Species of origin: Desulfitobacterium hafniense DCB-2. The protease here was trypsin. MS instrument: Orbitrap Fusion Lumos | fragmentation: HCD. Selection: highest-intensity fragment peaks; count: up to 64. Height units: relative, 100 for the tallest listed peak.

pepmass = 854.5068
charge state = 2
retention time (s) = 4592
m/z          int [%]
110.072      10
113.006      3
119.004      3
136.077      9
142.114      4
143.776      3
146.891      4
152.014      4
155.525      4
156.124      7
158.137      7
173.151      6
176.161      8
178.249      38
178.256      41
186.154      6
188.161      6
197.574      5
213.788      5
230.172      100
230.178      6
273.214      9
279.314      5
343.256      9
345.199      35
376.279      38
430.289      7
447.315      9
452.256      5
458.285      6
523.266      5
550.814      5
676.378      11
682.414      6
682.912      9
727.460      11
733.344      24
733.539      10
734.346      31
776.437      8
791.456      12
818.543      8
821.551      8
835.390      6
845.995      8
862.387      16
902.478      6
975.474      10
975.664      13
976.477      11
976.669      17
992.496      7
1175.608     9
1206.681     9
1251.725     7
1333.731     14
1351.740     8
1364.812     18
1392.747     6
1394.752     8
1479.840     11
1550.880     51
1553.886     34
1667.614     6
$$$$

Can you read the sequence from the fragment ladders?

The precursor is at m/z 854.5068, its charge is 2+, and its neutral mass is 1706.999 Da.

y series, reading in from the C-terminus, initial value water plus a proton (19.018):
y1 376.279: +357.261 = K(+229.16)
y2 733.539: +357.260 = K(+229.16)
y4 975.664: +242.125 = a gap (could be E + L/I, in either order)
Step from the final y ion to the whole peptide (MH+): 732.34 = residues not identified by this step

Start at 1.007 (a proton) and follow the b series from the N-terminus:
b1 345.199: +344.192 = D with the terminal +229.16
b2 458.285: +113.086 = L/I
b4 733.344: +275.059 = a gap (could be C(+57.02) + D, in either order)
b5 862.387: +129.043 = E
b6 975.474: +113.087 = L/I
Last b ion to whole peptide (MH+, less water): 714.52 = perhaps K(+229.16) + K(+229.16)

From these steps alone: [TMT6plex]-DL[275.059]ELK[TMT6plex]K[TMT6plex]. I and L are not distinguished.

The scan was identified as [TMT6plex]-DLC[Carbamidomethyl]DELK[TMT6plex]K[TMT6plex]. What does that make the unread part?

275.059 = C[Carbamidomethyl]D (calculated 275.058)
The whole peptide comes to 1706.985 Da, against 1706.999 measured.

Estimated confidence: confident, 98%
Annotation: 230.172 tag ion | 376.279 y1 | 345.199 b1 | 733.344 b4 | 862.387 b5 | 975.664 y4 | 976.477 b6 iso1 | 733.539 y2 | 975.474 b6 | 682.912 y7++ iso1 | 845.995 parent-NH3++ | 430.289 a2 | 458.285 b2 | 682.414 y7++